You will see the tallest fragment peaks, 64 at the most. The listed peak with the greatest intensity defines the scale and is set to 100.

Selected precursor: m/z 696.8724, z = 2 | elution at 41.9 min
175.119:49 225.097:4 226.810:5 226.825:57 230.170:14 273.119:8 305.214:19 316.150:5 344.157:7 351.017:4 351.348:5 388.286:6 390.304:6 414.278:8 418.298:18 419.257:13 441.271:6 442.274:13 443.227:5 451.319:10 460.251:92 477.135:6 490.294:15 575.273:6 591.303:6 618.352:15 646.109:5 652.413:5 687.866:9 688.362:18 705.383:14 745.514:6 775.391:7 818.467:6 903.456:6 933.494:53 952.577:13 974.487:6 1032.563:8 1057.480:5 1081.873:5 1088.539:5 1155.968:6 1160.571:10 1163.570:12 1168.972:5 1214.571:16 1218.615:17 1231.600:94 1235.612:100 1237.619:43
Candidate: (+304.21)-NAQSLDVADR
Posterior probability: 99%
Lower-ranked matches: nothing close
Modified residues: a TMTpro tag on the N-terminus
Molecular formula: C51[13C]7H98N16[15N]2O21
Error: -1.9 ppm
Intensity explained: 44%
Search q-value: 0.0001
Residues the ladder does not order: A8-D9
Fragment annotation: y1+ +R = 175.119, y4+ +VAD = 460.251, y5+ +D = 575.273, y6+ +L = 688.362, y7+ +S = 775.391, y8+ +Q = 903.456, y9+ +A = 974.487, b1+ +(+304.21)-N = 419.257, b2+ +A = 490.294, b3+ +Q = 618.352, b4+ +S = 705.383, b5+ +L = 818.467, b6+ +D = 933.494, b7+ +V = 1032.563, b9+ +AD = 1218.615, y2-NH3+ = 273.119, y3-NH3+ = 344.157, y4-NH3+ = 443.227, precursor-H2O++ = 687.866, int SLD = 316.150, intact tag = 305.214

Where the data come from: The sample was sourced from Bdellovibrio bacteriovorus HD100. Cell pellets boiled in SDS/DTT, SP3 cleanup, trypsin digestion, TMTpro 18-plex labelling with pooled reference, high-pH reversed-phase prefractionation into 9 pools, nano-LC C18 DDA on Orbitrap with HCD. The sample: strain: HD100 and K-12 MG1655; material: cell pellet; genotype: wild type; medium: Ca/HEPES buffer. Enzymatic digestion was performed using trypsin. Spectra from Orbitrap Fusion Lumos.